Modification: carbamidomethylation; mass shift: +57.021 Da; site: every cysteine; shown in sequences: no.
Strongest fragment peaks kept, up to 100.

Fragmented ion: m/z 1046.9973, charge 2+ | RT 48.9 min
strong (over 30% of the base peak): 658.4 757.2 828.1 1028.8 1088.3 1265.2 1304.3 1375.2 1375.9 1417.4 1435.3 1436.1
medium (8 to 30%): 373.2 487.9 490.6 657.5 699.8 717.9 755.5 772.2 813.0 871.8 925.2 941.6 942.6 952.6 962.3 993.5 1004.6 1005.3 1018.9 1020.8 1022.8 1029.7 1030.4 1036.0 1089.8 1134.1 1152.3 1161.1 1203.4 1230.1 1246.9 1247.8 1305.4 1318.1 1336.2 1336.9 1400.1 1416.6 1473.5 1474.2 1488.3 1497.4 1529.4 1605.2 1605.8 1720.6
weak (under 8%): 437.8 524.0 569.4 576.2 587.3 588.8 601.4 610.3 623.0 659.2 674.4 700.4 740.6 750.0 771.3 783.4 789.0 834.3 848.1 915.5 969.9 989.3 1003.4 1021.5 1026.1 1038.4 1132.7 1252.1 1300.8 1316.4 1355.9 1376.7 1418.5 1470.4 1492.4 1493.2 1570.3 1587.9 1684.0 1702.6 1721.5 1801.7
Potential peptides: {"ENCSNLATDFLAVGLDPEK": "50%", "ENCNSLATDFLAVGLDPEK": "50%"}
Measured neutral mass: 2091.980 Da
Fragment assignments under the best match:
y(3)	373.2
y(4)	487.9
y(6)	658.4
y(6) isotope	659.2
b(6)	717.9
y(7)	757.2
b(7)	789.0
y(8)	828.1
y(17)^2+	925.2
b(9)	1005.3
y(10)	1088.3
b(10)-H2O	1134.1
b(10)	1152.3
y(11)	1203.4
b(11)	1265.2
y(12)	1304.3
y(12) isotope	1305.4
b(12)	1336.2
y(13)	1375.2
b(13)-H2O	1417.4
b(13)	1435.3
b(13) isotope	1436.1
y(14)-H2O	1470.4
y(14)	1488.3
b(14)	1492.4
b(16)-H2O	1702.6
b(16)	1720.6
b(16) isotope	1721.5

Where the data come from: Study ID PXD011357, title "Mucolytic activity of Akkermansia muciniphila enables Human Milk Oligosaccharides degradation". The sample was prepared from Akkermansia muciniphila ATCC BAA-835. Experimental condition: strain: Muc T (ATCC BAA-835); material: cells; genotype: wild type; medium: basal medium with 0.5% purified mucin; time: 15 h. Proteins were subjected to digestion with trypsin. Instrument = LTQ Orbitrap; fragmentation = CID. Fragments were measured at unit resolution, so match them within 0.5 m/z.